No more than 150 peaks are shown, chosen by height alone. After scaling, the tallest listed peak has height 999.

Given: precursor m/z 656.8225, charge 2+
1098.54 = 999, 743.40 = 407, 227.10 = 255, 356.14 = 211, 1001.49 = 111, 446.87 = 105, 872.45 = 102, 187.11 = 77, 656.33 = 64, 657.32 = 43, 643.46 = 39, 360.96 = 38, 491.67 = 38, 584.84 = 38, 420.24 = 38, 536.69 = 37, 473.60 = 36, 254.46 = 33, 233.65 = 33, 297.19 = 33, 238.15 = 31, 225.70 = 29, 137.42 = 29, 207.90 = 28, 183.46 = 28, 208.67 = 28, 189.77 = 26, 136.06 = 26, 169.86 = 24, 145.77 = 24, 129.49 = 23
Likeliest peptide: DVPEEPAQNSVK (90%)
Modified residues: none; Intensity explained: 71%; Bond coverage: 4 of 11; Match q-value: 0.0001; Measured neutral mass: 1311.630 Da; Order taken from the database: D1-V2, P6-K12
Labelled peaks: a2 (187.11); internal-PE (227.10); internal-PEE (356.14); y7 (743.40); y8 (872.45); y9 (1001.49); y10 (1098.54)

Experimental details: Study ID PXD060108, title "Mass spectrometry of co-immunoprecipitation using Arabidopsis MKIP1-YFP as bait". The sample was obtained from Arabidopsis thaliana. Conditions of this sample: strain: Col-0; extract: anti-YFP co-immunoprecipitate. Proteins were cut into peptides with trypsin. MS instrument: Q Exactive. Note that fragments of known charge are reported as if singly charged.